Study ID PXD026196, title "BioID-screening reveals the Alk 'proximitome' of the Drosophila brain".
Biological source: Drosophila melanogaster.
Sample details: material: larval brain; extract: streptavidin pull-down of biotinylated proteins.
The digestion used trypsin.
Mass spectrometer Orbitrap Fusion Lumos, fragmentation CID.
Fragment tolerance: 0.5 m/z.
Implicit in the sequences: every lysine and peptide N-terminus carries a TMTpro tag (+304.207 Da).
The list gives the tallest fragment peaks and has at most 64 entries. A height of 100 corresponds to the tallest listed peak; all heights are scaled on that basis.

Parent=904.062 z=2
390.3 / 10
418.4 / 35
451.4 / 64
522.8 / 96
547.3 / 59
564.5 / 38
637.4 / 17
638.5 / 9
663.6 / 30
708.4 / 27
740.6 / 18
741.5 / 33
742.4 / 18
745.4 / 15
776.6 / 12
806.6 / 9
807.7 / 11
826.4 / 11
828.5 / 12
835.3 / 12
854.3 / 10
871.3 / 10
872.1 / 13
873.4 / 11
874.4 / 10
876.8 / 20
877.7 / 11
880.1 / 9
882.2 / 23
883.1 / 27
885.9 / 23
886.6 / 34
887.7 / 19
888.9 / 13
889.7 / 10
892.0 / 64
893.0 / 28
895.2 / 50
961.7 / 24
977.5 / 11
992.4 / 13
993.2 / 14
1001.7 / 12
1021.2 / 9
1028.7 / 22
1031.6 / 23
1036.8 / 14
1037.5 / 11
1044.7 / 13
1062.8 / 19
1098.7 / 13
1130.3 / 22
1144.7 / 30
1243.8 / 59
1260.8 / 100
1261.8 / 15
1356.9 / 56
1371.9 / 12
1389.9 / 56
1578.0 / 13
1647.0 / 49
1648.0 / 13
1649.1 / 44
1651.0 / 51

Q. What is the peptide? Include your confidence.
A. IEPTTGQIVLK
Reliability: 0.99

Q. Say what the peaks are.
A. y1 451.4 | y2 564.5 | y3 663.6 | y4 776.6 | y6 961.7 | y7 1062.8 | y9 1260.8 | y10 1389.9 | b1 418.4 | b2 547.3 | b4 745.4 | b7 1031.6 | b8 1144.7 | b9 1243.8 | b10 1356.9 | y7-H2O 1044.7 | y10-H2O 1371.9 | b5-H2O 828.5 | a1 390.3 | parent-H2O 2+ 895.2 | y9 iso1 1261.8

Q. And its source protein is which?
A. Protein 4.1 homolog (cora, Q9V8R9), residues 1064 to 1074.

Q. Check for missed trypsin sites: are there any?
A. Count: 0.

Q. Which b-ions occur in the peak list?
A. b1, b2, b4, b7, b8, b9 and b10.